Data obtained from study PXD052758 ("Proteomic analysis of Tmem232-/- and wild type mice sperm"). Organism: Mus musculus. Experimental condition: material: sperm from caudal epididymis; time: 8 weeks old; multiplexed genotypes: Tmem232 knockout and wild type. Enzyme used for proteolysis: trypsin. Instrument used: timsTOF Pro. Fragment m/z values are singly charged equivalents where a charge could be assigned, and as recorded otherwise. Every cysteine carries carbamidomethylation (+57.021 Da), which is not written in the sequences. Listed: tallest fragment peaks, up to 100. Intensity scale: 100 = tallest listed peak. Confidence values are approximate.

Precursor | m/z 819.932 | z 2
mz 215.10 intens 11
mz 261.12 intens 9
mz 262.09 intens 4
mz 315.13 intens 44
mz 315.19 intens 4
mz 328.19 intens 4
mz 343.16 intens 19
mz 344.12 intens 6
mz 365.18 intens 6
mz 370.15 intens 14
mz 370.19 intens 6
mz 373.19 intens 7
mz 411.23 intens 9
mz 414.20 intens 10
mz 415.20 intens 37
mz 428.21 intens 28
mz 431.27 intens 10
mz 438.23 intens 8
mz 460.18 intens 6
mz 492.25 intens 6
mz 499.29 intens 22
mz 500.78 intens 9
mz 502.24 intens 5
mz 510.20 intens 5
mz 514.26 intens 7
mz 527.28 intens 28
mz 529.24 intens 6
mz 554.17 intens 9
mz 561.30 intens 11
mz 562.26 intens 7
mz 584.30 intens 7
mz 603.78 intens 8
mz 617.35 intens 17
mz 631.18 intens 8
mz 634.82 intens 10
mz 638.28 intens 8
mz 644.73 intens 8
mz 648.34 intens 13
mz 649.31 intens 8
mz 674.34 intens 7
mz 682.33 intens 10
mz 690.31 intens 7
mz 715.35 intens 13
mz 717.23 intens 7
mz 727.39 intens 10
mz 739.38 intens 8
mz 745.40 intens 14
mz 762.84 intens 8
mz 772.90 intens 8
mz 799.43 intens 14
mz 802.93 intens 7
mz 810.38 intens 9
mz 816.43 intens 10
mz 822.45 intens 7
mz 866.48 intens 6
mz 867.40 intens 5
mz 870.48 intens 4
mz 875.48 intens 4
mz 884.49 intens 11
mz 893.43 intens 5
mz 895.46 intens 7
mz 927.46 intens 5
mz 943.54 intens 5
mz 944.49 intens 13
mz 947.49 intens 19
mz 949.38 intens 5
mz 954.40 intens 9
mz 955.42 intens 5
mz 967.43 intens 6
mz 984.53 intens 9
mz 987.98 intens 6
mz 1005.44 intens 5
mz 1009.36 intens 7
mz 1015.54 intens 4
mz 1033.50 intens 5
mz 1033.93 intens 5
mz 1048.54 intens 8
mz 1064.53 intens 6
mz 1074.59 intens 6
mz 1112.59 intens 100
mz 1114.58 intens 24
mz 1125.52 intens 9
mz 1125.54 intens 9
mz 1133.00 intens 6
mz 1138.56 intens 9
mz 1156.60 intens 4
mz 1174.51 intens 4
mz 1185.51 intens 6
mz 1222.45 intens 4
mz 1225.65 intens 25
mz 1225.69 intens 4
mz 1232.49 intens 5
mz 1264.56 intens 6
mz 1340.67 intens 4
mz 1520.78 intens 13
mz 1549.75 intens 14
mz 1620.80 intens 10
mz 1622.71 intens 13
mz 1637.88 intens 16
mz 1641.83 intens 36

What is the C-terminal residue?
K, lysine.

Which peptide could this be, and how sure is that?
AQDVLPAQAQWQGVK [0.99]

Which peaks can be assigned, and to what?
- b3, 315.13
- int. DVL, 328.19
- int. QDV, 343.16
- b4, 414.20
- y4, 431.27
- a5, 499.29
- b5, 527.28
- y5, 617.35
- int. PAQAQW, 682.33
- y6, 745.40
- y7-NH3, 799.43
- y7, 816.43
- y8-NH3, 927.46
- y8, 944.49
- y9, 1015.54
- y10, 1112.59
- y11, 1225.65

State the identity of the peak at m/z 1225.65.
m/z 1225.65 is labelled y11, which refers to the last 11 residues (LPAQAQWQGVK), charge 1+.

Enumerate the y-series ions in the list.
y4, y5, y6, y7, y8, y9, y10 and y11.

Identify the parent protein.
Conserved oligomeric Golgi complex subunit 1 (Cog1, Q9Z160), residues 655 to 669 (not unique: other genes encoding it, 1).

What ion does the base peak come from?
Identity of m/z 1112.59: y10 - the last 10 residues (PAQAQWQGVK), charge 1+.